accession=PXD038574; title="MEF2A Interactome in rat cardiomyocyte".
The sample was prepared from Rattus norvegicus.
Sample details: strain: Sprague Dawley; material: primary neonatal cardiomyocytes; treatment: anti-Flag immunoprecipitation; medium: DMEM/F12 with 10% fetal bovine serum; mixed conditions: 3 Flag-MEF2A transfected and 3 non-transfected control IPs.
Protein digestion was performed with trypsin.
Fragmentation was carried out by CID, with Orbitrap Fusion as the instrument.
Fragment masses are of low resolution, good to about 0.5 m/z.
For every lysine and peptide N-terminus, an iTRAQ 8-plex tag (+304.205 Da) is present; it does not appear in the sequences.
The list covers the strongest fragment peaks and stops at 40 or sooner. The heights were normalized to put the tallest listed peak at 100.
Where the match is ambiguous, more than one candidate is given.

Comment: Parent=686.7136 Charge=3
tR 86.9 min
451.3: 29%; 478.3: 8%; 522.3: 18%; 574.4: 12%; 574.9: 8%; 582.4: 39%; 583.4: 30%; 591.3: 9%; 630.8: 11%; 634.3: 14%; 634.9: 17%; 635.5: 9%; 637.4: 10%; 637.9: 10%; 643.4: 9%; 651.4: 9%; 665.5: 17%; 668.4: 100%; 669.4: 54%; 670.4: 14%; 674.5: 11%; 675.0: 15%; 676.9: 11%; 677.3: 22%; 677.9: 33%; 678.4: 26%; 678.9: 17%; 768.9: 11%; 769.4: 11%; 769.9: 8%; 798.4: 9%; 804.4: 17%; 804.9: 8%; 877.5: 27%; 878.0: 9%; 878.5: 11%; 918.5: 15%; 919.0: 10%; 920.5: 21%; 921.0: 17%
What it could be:
  QQLGTSVELEM(ox)AK 90%
Share of listed intensity explained: 15% | Backbone bonds with an ion: 5 of 12 | Species: Rattus norvegicus | Observed mass: 2057.119 Da | Residues whose order the peaks leave open: Q1-L3, G4-E8, E10-M11
Peak assignments:
451.3 y1
522.3 y2
574.4 b8^2
630.8 b9^2
768.9 b11^2
674.5 b3
798.4 y4
651.4 y3-18